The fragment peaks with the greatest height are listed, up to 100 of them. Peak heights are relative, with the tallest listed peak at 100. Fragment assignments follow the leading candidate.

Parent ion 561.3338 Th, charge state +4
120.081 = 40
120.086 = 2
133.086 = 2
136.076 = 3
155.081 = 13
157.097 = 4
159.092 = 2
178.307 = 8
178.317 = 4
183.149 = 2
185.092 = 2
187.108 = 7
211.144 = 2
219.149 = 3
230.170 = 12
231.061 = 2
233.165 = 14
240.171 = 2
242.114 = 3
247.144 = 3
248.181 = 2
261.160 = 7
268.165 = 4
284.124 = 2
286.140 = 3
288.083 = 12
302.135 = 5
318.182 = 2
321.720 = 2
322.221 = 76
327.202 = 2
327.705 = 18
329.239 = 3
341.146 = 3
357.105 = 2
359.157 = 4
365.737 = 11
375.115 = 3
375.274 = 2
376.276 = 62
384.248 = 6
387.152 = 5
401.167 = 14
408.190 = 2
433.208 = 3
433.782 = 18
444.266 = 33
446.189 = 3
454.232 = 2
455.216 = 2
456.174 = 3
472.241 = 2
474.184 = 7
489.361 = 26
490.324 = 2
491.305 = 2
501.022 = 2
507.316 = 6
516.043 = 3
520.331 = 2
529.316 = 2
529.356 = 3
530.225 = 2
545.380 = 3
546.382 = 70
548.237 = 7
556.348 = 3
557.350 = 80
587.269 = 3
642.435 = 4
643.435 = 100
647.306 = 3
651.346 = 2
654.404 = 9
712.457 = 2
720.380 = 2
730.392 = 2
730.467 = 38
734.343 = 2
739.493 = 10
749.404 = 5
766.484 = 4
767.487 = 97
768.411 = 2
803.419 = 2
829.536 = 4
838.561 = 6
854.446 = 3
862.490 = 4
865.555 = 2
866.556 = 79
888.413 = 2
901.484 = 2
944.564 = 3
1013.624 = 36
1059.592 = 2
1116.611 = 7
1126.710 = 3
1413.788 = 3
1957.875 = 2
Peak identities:
| m/z | ion |
|---|---|
| 120.081 | imm(F) |
| 155.081 | int PG |
| 157.097 | int SP-28 |
| 183.149 | int IP-28 |
| 185.092 | int SP |
| 187.108 | int VS |
| 211.144 | int IP |
| 219.149 | int VF-28 |
| 230.170 | whole tag |
| 231.061 | int DD |
| 233.165 | int FI-28 |
| 242.114 | int SPG |
| 247.144 | int VF |
| 261.160 | int FI |
| 268.165 | int PGL |
| 284.124 | int DVS-18 |
| 286.140 | int IGD |
| 288.083 | int GDD |
| 302.135 | int DVS |
| 318.182 | int FIG |
| 322.221 | y4^2 |
| 329.239 | b1 |
| 365.737 | y5^2 |
| 376.276 | y1 |
| 387.152 | int GDDV |
| 401.167 | int IGDD |
| 433.208 | int FIGD |
| 444.266 | b2 |
| 489.361 | y2 |
| 529.356 | a3 |
| 546.382 | y3 |
| 557.350 | b3 |
| 643.435 | y4 |
| 654.404 | b4 |
| 712.457 | y5-18 |
| 730.467 | y5 |
| 739.493 | a5 |
| 767.487 | b5 |
| 829.536 | y6 |
| 838.561 | a6 |
| 866.556 | b6 |
| 944.564 | y7 |
| 1013.624 | b7 |
| 1059.592 | y8 |
| 1116.611 | y9 |
| 1126.710 | b8 |
| 1413.788 | b11 |
Peptide call: (tmt)-VDIPLVFIGDDVSPGLK(tmt) - almost certain
Monoisotopic mass: 2241.3026 Da | Backbone bonds with an ion: 16 of 16 | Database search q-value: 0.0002 | Precursor neutral mass: 2241.306 Da

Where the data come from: In terms of species, the sample is from Arabidopsis thaliana. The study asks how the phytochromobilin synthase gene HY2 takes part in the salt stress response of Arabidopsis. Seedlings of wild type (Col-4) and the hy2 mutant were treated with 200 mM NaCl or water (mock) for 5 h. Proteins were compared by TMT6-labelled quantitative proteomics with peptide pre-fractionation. The sample: strain: Col-4; material: seedlings; genotype: wild type; medium: half-strength Murashige and Skoog, 1% sucrose, agar; fraction: 5. Digestion protease: trypsin. The instrument in this experiment was Orbitrap Fusion Lumos; ions were fragmented by HCD.